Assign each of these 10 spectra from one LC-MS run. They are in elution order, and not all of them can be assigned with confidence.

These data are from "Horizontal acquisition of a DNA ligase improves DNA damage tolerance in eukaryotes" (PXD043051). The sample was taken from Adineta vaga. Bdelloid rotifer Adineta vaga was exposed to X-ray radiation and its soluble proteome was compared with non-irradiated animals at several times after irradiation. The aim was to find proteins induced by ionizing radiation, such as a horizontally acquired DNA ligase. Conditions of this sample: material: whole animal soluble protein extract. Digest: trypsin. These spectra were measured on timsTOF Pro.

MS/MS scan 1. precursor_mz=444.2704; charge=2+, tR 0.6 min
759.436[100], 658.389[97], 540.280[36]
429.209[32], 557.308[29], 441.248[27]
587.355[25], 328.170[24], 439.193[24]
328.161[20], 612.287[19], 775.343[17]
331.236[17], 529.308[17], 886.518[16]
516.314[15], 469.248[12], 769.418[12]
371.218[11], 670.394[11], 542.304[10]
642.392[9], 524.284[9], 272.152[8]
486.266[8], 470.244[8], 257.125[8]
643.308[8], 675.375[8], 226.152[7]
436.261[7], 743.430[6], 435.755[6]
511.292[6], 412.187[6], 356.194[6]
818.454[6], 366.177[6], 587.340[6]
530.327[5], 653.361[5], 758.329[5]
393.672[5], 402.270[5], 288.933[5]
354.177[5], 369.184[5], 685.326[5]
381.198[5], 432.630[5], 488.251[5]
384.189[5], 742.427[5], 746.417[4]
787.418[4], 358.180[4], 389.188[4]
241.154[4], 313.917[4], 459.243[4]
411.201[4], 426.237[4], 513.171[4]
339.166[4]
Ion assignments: 331.236 y3 +IAK, 402.270 y4 +A, 516.314 y5 +N, 587.355 y6 +A, 658.389 y7 +A, 759.436 y8 +T, 486.266 b5, 557.308 b6 +A, 670.394 b7 +I, 371.218 b8++ +A, 469.248 b5-NH3, 540.280 b6-NH3, 653.361 b7-NH3, 529.308 a6, 642.392 a7, 435.755 precursor-NH3++, 257.125 AAN internal, 328.161 AANA internal, 436.261 precursor-NH3++ iso1
Assignment: KTAANAIAK (almost certain, 99%)
Calculated monoisotopic mass: 886.5236 Da

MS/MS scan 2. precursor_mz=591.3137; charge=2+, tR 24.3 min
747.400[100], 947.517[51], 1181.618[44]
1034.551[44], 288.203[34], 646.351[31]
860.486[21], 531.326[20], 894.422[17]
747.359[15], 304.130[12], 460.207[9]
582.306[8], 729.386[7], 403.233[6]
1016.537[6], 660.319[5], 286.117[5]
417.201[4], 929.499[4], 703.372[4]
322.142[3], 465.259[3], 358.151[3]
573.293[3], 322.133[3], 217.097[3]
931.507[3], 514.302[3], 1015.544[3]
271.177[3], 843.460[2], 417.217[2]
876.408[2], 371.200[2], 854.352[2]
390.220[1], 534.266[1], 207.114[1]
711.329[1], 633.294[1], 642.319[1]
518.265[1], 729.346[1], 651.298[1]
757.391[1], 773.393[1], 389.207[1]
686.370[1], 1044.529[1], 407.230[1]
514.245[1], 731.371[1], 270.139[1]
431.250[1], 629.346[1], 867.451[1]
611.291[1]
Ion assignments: 288.203 y2 +IR, 403.233 y3 +D, 531.326 y4 +K, 646.351 y5 +D, 747.400 y6 +T, 860.486 y7 +I, 947.517 y8 +S, 1034.551 y9 +S, 322.142 b3 +FSS, 651.298 b6 +ITD, 894.422 b8 +KD, 271.177 y2-NH3, 514.302 y4-NH3, 729.386 y6-H2O, 843.460 y7-NH3, 929.499 y8-H2O, 465.259 y8-H2O++, 1016.537 y9-H2O, 217.097 b2-H2O, 304.130 b3-H2O, 417.217 b4-H2O, 518.265 b5-H2O, 633.294 b6-H2O, 876.408 b8-H2O, 207.114 a2, 582.306 precursor-H2O++, 1181.618 precursor, 389.207 SSIT internal, 417.201 SITD internal, 460.207 TDKD internal
Assignment: FSSITDKDIR (almost certain, 99%)
Calculated monoisotopic mass: 1180.6088 Da

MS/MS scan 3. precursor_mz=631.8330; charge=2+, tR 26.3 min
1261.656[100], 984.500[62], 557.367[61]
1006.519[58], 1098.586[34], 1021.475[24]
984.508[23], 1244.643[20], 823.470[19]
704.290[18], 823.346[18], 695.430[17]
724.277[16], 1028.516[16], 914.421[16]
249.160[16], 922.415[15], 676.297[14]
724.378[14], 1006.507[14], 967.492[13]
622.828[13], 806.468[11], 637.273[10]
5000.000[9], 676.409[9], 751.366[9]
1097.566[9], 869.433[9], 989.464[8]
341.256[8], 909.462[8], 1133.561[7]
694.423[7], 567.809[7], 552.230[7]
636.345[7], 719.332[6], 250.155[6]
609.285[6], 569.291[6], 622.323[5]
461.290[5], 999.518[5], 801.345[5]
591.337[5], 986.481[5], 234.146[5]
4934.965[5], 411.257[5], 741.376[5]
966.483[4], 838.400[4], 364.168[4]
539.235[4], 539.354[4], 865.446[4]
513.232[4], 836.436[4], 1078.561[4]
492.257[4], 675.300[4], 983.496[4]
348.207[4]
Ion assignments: 364.168 y3 +C(+57.02)GK, 552.230 y5 +GM, 724.277 y7 +GD, 823.346 y8 +V, 922.415 y9 +V, 1021.475 y10 +V, 341.256 b3 +KLV, 694.423 b7-NH3, 622.828 precursor-H2O++
Assignment: KLVVVGDGMC(+57.02)GK (highly likely, 90%)
Calculated monoisotopic mass: 1261.6523 Da

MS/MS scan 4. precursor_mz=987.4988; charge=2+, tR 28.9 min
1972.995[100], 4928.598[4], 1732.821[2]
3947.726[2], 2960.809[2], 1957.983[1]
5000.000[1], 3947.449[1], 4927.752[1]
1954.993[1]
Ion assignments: 1732.821 y14
Assignment: LKTQYEESHEQIEALR (less likely, 30%) / IKTQYEESHEQIEALR (less likely, 30%)
These differ only by I and L, which have the same mass.

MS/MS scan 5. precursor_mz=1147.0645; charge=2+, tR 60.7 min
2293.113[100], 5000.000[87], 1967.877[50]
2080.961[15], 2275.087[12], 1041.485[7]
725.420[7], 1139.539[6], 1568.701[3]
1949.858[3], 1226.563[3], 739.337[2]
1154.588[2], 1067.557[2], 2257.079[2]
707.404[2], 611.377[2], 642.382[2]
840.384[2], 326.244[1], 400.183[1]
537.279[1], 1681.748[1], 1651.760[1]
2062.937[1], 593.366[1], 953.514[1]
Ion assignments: 1651.760 y15, 642.382 b7
Assignment: AIIISGSPGSVNDSNPVYYDPK (about even, 60%) / SFTSLRFVSEWLTYAQDSR (less likely, 15%)
More than one peptide fits the precursor and some of the fragments.

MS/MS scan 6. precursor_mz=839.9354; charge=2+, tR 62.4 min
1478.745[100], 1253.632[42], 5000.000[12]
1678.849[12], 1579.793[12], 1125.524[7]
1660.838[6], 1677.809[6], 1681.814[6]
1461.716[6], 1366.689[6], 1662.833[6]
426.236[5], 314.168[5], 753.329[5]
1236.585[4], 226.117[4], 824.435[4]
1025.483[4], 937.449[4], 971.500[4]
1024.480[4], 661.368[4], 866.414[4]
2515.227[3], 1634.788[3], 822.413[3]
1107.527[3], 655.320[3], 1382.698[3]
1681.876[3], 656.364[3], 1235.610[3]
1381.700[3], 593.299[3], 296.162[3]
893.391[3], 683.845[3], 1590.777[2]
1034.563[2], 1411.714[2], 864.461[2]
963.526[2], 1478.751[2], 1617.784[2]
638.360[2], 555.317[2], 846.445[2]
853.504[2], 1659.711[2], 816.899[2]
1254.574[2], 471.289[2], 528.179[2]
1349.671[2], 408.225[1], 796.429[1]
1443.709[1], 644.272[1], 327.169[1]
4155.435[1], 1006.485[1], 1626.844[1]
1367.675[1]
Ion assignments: 661.368 y6, 824.435 y7 +Y, 971.500 y8 +F, 1253.632 y11 +PGQ, 1381.700 y12 +Q, 1478.745 y13 +P, 1579.793 y14 +T, 426.236 b4, 1461.716 y13-NH3, 408.225 b4-H2O, 226.117 PQ internal, 327.169 TPQ internal, 655.320 PQPGQF internal, 1382.698 y12 iso1
Assignment: VTPQPGQFYGGWITK (almost certain, 99%)
Calculated monoisotopic mass: 1677.8515 Da

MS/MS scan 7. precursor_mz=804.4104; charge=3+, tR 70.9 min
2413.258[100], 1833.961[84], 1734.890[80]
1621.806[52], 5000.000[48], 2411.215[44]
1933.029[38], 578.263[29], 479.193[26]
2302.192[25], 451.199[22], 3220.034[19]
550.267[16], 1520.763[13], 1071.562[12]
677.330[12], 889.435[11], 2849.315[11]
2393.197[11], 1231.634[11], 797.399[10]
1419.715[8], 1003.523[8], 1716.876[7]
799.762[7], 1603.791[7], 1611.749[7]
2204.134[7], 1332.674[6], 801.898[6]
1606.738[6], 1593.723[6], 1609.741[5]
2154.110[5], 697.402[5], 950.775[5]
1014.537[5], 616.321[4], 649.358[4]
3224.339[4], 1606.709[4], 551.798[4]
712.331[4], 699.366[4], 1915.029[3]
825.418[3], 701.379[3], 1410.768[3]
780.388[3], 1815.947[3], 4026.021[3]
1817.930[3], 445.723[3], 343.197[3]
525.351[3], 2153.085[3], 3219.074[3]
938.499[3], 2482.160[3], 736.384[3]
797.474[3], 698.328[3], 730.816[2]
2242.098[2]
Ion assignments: 797.399 y6, 1332.674 y11, 1419.715 y12 +S, 1520.763 y13 +T, 1621.806 y14 +T, 1734.890 y15 +L, 1833.961 y16 +V, 1933.029 y17 +V, 699.366 y18+++ +Y, 479.193 b4, 578.263 b5 +V, 677.330 b6 +V, 1603.791 y14-H2O, 1716.876 y15-H2O, 1815.947 y16-H2O, 1915.029 y17-H2O, 451.199 a4, 550.267 a5, 2411.215 precursor
Assignment: (-17.03)-QFGYVVLTTSHGILDHEEARR (highly likely, 90%)
Calculated monoisotopic mass: 2410.2030 Da

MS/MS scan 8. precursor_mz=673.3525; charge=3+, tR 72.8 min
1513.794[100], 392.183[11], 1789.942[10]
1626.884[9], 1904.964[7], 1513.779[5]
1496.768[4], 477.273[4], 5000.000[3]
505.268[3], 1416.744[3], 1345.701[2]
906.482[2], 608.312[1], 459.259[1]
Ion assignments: 906.482 y7, 1345.701 y11, 1416.744 y12 +A, 1513.794 y13 +P, 1626.884 y14 +I, 1789.942 y15 +Y, 1904.964 y16 +D, 392.183 b3 +LDY, 505.268 b4 +I, 1496.768 y13-NH3, 477.273 a4
Assignment: LDYIPAGRPEPSLTWFR (highly likely, 90%)
Calculated monoisotopic mass: 2017.0421 Da

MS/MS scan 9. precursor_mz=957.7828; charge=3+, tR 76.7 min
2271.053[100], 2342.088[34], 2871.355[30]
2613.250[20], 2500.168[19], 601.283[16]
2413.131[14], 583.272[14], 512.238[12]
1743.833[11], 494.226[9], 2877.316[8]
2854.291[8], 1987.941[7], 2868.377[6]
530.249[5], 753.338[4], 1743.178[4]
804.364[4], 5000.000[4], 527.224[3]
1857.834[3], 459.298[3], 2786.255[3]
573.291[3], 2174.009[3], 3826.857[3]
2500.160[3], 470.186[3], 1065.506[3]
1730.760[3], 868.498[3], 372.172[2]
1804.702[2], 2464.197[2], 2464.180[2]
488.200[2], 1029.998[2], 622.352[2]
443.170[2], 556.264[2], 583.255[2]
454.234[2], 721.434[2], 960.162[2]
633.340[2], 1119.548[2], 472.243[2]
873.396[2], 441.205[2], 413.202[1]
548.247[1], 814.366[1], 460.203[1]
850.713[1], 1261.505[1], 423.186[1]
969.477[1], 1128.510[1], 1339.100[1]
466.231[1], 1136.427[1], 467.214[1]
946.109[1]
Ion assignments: 459.298 y4, 622.352 y5 +Y, 721.434 y6 +V, 868.498 y7 +F, 1987.941 y17, 1029.998 y18++ +A, 2174.009 y19 +D, 2271.053 y20 +P, 2342.088 y21 +A, 2413.131 y22 +A, 2500.160 y23 +S, 2613.250 y24 +L, 372.172 b3 +EEL, 530.249 b5 +SA, 601.283 b6 +A, 441.205 b4-H2O, 512.238 b5-H2O, 583.272 b6-H2O, 573.291 a6, 527.224 PDAGW internal
Assignment: EELSAAPDAGWPDC(+57.02)FNSGVFVYKPSK (about even, 45%) / EEISAAPDAGWPDC(+57.02)FNSGVFVYKPSK (about even, 45%)
These differ only by I and L, which have the same mass.

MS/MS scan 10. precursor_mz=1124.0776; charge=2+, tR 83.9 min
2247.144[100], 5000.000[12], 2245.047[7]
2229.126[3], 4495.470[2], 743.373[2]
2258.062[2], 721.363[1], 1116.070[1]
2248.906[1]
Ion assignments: 721.363 y6, 743.373 b6, 2247.144 precursor
Assignment: HLYTLDSGDIINALTFSPNR (about even, 60%)